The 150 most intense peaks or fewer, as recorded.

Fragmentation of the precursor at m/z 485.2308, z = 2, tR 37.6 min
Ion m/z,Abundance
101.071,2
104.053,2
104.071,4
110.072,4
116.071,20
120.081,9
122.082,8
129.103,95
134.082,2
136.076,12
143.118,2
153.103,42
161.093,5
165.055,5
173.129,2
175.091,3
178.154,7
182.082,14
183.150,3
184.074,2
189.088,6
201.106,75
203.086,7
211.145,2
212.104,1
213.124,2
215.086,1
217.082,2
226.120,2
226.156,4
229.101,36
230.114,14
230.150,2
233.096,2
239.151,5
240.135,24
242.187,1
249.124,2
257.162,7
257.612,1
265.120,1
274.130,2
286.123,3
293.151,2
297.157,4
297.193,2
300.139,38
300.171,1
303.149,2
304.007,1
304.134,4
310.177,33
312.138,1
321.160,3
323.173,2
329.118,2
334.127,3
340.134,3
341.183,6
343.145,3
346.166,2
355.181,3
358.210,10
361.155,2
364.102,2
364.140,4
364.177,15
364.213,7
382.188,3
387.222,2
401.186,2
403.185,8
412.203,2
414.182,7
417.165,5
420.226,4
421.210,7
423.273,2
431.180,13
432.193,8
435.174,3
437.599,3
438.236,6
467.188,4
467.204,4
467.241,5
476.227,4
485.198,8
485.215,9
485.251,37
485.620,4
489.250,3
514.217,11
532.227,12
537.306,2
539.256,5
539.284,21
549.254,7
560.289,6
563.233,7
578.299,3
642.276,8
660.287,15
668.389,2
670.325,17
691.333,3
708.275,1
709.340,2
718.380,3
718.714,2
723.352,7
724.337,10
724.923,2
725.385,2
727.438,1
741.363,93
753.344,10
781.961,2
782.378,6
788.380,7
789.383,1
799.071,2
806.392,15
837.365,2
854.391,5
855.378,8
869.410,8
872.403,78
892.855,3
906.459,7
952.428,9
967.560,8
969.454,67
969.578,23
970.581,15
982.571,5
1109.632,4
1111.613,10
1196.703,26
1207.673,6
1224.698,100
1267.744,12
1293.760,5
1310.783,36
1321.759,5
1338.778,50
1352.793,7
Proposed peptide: PMAMTQKY
Conf.: firm, 99%
Other contenders: none close
Modifications: none | Elemental formula: C42H68N10O12S2 | Error: +1.1 ppm | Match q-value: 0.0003 | Precursor neutral mass: 968.447 Da
Fragment matches:
741.363 y6
872.403 y7
201.106 a2
969.454 p
300.139 b3
229.101 b2
310.177 y2
539.284 y4
670.325 y5
660.287 b6
182.082 y1
431.180 b4
136.076 immonium Y
532.227 b5
514.217 b5-H2O
358.210 int TQK
724.337 y6-NH3
642.276 b6-H2O
432.193 int AMTQ
855.378 y7-NH3
403.185 a4
723.352 y6-H2O
421.210 y3-NH3
788.380 b7
438.236 y3
854.391 y7-H2O
420.226 y3-H2O
476.227 p-H2O^2
304.134 int AMT
489.250 int MTQK
334.127 int MAM
343.145 int MTQ-H2O
286.123 int AMT-H2O
435.174 int MAMT
361.155 int MTQ
293.151 y2-NH3
101.071 immonium Q
104.053 immonium M
Probable second peptide in the scan: TSDKPLM[Oxidation]Y [z=2] - b2 189.088, y2 329.118, y4 539.256, y6 782.378, b7 789.383, y7 869.410

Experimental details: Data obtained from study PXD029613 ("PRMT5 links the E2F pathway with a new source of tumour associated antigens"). The sample analysed here came from Homo sapiens. Experimental condition: strain: HCT116; material: colon cancer cells. Measurement was carried out with no protease digestion. Acquisition instrument: Orbitrap Fusion Lumos.